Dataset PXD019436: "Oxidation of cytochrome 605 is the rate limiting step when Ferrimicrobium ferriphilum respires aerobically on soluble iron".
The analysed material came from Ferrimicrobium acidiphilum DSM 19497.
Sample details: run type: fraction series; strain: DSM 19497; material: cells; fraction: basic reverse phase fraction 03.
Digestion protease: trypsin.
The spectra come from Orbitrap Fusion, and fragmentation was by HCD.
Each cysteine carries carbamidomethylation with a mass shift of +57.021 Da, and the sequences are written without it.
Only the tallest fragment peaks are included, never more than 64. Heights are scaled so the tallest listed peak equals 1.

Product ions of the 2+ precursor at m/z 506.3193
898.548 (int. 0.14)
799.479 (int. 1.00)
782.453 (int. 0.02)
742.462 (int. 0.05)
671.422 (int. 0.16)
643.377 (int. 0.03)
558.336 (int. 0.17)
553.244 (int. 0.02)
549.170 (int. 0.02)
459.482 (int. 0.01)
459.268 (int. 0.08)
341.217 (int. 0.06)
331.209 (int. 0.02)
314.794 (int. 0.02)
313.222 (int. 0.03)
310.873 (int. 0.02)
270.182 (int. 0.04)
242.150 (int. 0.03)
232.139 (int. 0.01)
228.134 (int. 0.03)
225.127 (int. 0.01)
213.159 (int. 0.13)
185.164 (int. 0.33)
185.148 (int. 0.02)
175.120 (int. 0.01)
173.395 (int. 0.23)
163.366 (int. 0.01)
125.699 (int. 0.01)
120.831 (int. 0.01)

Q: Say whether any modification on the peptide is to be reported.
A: Negative.

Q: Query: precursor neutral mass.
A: That works out to 1010.624 Da: (m/z − 1.00728) × 2.

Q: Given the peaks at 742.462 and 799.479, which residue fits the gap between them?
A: The residue mass of glycine (G) is 57.021, which matches the gap of 57.017.

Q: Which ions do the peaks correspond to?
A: 175.120 y(1) +R, 232.139 y(2) +G, 331.209 y(3) +V, 459.268 y(4) +Q, 558.336 y(5) +V, 671.422 y(6) +L, 742.462 y(7) +A, 799.479 y(8) +G, 898.548 y(9) +V, 213.159 b(2) +IV, 270.182 b(3) +G, 341.217 b(4) +A, 782.453 y(8)-NH3, 185.164 a(2), 313.222 a(4), 228.134 internal-VQ, 242.150 internal-GAL

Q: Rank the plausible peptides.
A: IVGALVQVGR - 0.99

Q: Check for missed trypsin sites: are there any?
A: Missed cleavages: none.

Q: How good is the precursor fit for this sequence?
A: The calculated m/z comes out at 506.3191, for an error of +0.4 ppm.

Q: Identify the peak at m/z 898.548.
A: m/z 898.548 is assigned as y(9), that is, the last 9 residues (VGALVQVGR), charge 1+.

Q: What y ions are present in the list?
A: y1, y2, y3, y4, y5, y6, y7, y8 and y9.